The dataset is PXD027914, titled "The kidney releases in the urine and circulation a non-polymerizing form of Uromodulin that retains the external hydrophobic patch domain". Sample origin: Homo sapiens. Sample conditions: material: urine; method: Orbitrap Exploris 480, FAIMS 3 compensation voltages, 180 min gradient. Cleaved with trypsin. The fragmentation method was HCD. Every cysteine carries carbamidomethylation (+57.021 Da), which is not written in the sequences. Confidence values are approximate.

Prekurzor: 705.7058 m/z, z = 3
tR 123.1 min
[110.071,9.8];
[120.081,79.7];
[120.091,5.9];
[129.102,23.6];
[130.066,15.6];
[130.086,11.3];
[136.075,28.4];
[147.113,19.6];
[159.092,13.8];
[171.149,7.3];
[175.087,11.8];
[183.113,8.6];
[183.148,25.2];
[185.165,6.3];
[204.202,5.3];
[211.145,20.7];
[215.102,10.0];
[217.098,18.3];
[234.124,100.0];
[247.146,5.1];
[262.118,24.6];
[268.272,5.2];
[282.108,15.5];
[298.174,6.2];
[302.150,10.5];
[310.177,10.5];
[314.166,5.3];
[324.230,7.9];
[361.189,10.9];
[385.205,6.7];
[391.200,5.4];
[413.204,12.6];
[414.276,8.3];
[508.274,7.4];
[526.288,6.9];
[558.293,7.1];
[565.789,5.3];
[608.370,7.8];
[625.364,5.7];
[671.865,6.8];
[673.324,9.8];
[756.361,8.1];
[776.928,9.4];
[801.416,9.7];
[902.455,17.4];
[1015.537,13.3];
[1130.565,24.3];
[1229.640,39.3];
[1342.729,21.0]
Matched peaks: Imm-F (120.081), y1-H2O (129.102), y1-NH3 (130.086), Imm-Y (136.075), y1 (147.113), PI-CO internal (183.148), PI internal (211.145), VD internal (215.102), a2 (234.124), b2 (262.118), SPI internal (298.174), y2 (310.177), PII internal (324.230), b3 (361.189), DSPI internal (413.204), y8^2+ (508.274), y4 (558.293), y9^2+ (565.789), y11^2+ (671.865), y5 (673.324), b7-NH3 (756.361), y13^2+ (776.928), y6 (801.416), y7 (902.455), y8 (1015.537), y9 (1130.565), y10 (1229.640), y11 (1342.729)
Best match: NFVDSPIIVDITKDTFYK - 0.99
Mods: none; Explained intensity: 75%; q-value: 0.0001; Protein: Lysosomal acid glucosylceramidase (GBA1, P04062); Residues: 435-452; Protein's organism: Homo sapiens; Neutral mass: 2114.096 Da; Residues whose order the peaks leave open: N1-F2, D4-S5, P6-I7, T15-F16